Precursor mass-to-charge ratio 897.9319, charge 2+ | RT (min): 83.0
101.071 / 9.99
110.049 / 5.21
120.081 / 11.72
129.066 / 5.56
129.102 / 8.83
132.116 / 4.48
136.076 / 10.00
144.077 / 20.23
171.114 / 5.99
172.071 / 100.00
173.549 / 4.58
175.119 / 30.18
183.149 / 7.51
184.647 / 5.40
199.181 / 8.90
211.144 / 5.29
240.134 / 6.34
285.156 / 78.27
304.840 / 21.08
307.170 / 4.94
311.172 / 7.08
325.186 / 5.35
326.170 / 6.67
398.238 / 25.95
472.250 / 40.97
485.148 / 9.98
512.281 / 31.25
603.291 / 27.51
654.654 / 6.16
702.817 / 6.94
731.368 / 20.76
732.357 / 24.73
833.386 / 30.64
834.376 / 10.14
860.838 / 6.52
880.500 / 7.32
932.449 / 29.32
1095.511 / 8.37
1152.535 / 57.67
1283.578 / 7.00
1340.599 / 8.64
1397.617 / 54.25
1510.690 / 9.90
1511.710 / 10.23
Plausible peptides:
  (carb)-QILGGMGYVTEMPAER, probability 99%
Mods: carbamylation on the N-terminus | Calculated monoisotopic mass: 1793.8440 Da | Share of listed intensity explained: 73% | Bonds covered: 12 of 15 | Protein: Short-chain specific acyl-CoA dehydrogenase, mitochondrial (ACADS, P16219) | Position in protein: 365-380 | Protein's organism: Homo sapiens
Marked peaks:
101.071  immonium Q
136.076  immonium Y
144.077  a1
171.114  internal-LG
172.071  b1
175.119  y1
285.156  b2
398.238  b3
472.250  y4
512.281  b5
603.291  y5
833.386  y7
932.449  y8
1095.511  y9
1152.535  y10
1283.578  y11
1340.599  y12
1397.617  y13
1510.690  y14

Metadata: This sample is of Homo sapiens origin. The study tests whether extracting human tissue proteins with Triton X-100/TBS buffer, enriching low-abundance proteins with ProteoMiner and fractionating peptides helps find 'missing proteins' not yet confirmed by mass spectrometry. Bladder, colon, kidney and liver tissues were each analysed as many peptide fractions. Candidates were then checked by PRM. Fragmentation = HCD.